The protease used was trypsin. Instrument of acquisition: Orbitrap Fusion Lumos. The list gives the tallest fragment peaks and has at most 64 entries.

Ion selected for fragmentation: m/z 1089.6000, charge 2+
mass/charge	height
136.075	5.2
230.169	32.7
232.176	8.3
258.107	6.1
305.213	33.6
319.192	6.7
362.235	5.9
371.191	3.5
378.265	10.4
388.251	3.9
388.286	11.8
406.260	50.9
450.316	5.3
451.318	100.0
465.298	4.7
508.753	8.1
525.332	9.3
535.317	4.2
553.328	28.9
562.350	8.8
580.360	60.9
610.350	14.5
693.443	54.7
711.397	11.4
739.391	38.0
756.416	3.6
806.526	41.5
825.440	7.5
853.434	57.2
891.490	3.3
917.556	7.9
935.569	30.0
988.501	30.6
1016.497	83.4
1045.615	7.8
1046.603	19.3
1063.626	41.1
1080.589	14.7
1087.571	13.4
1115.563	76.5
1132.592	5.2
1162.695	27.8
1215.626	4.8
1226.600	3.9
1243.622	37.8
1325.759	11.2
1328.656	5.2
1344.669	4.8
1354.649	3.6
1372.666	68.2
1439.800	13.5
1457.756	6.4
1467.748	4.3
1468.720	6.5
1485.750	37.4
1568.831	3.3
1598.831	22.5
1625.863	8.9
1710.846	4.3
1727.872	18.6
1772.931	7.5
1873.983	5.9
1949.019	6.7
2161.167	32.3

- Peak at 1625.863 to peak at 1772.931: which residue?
  Here the gap is 147.068, a match for phenylalanine (F) with its residue mass of 147.068.

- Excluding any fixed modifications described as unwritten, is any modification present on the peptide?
  Yes, the following: a TMTpro tag on the N-terminus and a TMTpro tag on K13.

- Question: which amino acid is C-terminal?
  Lysine (K)

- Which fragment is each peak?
  451.32  y1
580.36  y2
693.44  y3
806.53  y4
935.57  y5
1063.63  y6
1162.70  y7
1325.76  y8
1439.80  y9
1568.83  y10
1625.86  y11
1772.93  y12
406.26  b1
553.33  b2
610.35  b3
739.39  b4
853.43  b5
1016.50  b6
1115.56  b7
1243.62  b8
1372.67  b9
1485.75  b10
1598.83  b11
1727.87  b12
562.35  y2-H2O
917.56  y5-H2O
1045.62  y6-H2O
1046.60  y6-NH3
711.40  y9-H2O²⁺
535.32  b2-H2O
1226.60  b8-NH3
1354.65  b9-H2O
1467.75  b10-H2O
1468.72  b10-NH3
1710.85  b12-NH3
378.27  a1
525.33  a2
825.44  a5
988.50  a6
1087.57  a7
1215.63  a8
1344.67  a9
1457.76  a10
1080.59  prec-H2O²⁺
258.11  internal QE
371.19  internal QEL
136.08  Y immonium
305.21  whole tag

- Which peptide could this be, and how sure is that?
  1. [TMTpro]-TFGENYVQELLEK[TMTpro] (prob. 0.99)

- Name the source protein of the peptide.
  Pyridoxal phosphate homeostasis protein (Plpbp, Q9Z2Y8), residues 64 to 76.